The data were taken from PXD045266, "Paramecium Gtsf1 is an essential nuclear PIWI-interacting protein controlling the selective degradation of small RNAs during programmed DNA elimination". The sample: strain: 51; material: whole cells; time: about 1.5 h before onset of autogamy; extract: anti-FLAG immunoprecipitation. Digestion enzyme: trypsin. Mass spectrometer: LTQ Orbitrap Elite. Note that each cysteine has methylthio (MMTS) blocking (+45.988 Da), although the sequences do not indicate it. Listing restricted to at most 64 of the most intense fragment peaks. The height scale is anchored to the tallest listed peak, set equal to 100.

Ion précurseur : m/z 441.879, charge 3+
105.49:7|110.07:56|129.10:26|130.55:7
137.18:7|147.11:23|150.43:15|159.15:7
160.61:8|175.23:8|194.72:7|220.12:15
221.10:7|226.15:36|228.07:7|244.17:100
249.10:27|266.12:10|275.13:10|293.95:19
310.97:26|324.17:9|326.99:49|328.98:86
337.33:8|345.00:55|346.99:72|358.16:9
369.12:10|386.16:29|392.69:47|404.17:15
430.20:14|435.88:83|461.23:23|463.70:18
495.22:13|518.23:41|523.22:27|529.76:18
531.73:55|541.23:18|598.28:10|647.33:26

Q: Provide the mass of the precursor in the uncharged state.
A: Evaluating 3 × (m/z − 1.00728) gives 1322.615 Da.

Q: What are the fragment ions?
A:
  147.11 y1
  244.17 y2
  647.33 y5
  324.17 y5^2+
  392.69 y6^2+
  461.23 y7^2+
  529.76 y8^2+
  598.28 y9^2+
  266.12 b2
  129.10 y1-18
  226.15 y2-18
  249.10 b2-17
  386.16 b3-17
  523.22 b4-17
  463.70 b7-17^2+
  531.73 b8-18^2+
  435.88 p-18^3+
  275.13 HH internal
  404.17 HHE internal
  110.07 immonium H

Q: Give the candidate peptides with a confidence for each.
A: QHHHHHEHPK
P(correct): 99%